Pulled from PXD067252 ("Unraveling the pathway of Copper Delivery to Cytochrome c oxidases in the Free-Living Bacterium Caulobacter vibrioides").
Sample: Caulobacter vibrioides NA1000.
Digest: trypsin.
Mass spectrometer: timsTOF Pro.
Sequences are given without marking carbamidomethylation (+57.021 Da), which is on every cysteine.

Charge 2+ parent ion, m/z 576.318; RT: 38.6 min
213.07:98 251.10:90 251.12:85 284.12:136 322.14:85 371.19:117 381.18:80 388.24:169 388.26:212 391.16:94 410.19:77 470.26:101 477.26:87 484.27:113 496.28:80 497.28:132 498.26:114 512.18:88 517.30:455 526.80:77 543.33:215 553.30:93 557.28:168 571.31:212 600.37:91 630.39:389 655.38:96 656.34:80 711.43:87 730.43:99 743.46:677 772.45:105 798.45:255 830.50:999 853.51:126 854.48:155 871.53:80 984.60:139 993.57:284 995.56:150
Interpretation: SAYSLLEGAIK
Match confidence: confident, 99%
Modified residues: none; Monoisotopic mass: 1150.6234 Da; Intensity explained: 51%; Bonds covered: 6 of 10; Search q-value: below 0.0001; Source protein: DNA polymerase III subunit alpha (dnaE1, B8GWS6); Residues: 16-26; Organism: Caulobacter vibrioides; Precursor neutral mass: 1150.621 Da; Residues whose order the peaks leave open: S1-A2, G8-K11
Fragment assignments:
213.07 98 ?
251.10 90 int. YS
251.12 85 ?
284.12 136 ?
322.14 85 b3
371.19 117 int. LEGA
381.18 80 ?
388.24 169 ?
388.26 212 y4
391.16 94 b4-H2O
410.19 77 ?
470.26 101 ?
477.26 87 ?
484.27 113 ?
496.28 80 ?
497.28 132 y9++
498.26 114 ?
512.18 88 ?
517.30 455 y5
526.80 77 ?
543.33 215 ?
553.30 93 ?
557.28 168 ?
571.31 212 ?
600.37 91 ?
630.39 389 y6
655.38 96 ?
656.34 80 ?
711.43 87 ?
730.43 99 ?
743.46 677 y7
772.45 105 ?
798.45 255 ?
830.50 999 y8
853.51 126 ?
854.48 155 ?
871.53 80 ?
984.60 139 ?
993.57 284 y9
995.56 150 ?